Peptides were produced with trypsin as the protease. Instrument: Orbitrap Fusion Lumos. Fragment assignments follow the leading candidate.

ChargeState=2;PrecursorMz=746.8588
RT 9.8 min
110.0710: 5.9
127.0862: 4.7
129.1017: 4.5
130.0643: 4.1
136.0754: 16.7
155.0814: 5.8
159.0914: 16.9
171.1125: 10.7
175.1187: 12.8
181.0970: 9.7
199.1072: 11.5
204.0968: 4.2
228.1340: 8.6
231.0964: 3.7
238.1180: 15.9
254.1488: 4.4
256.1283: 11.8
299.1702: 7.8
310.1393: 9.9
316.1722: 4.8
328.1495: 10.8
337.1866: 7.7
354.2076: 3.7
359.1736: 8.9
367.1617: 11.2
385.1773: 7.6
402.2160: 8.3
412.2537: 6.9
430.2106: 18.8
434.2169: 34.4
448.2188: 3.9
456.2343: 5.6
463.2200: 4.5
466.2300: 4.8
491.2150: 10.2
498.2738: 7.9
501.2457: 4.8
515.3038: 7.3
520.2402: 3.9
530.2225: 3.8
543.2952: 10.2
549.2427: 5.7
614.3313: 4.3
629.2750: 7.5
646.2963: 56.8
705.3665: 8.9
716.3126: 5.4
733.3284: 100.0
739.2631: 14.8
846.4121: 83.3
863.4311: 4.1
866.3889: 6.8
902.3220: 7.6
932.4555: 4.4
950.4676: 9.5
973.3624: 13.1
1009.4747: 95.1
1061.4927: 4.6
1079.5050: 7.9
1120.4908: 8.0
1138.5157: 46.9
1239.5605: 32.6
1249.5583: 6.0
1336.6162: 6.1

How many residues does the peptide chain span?
13 residues long.

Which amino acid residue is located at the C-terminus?
Arginine, i.e. R.

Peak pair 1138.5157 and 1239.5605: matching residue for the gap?
The interval measures 101.0448 and matches threonine (T), residue mass 101.0477.

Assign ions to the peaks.
175.1187 y1 +R, 434.2169 y3 +MQ, 549.2427 y4 +D, 646.2963 y5 +P, 733.3284 y6 +S, 846.4121 y7 +L, 1009.4747 y8 +Y, 1138.5157 y9 +E, 1239.5605 y10 +T, 1336.6162 y11 +P, 254.1488 b3 +VGP, 629.2750 y5-NH3, 337.1866 b4-H2O, 466.2300 b5-H2O, 129.1017 a2, 127.0862 internal GP-CO, 155.0814 internal GP, 171.1125 internal PT-CO, 181.0970 internal PT-H2O, 199.1072 internal PT, 231.0964 internal TE, 238.1180 internal GPT-H2O, 256.1283 internal GPT, 310.1393 internal PTE-H2O, 328.1495 internal PTE, 491.2150 internal PTEY, 136.0754 Imm-Y

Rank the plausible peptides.
VGPTEYLSPDMQR [secure]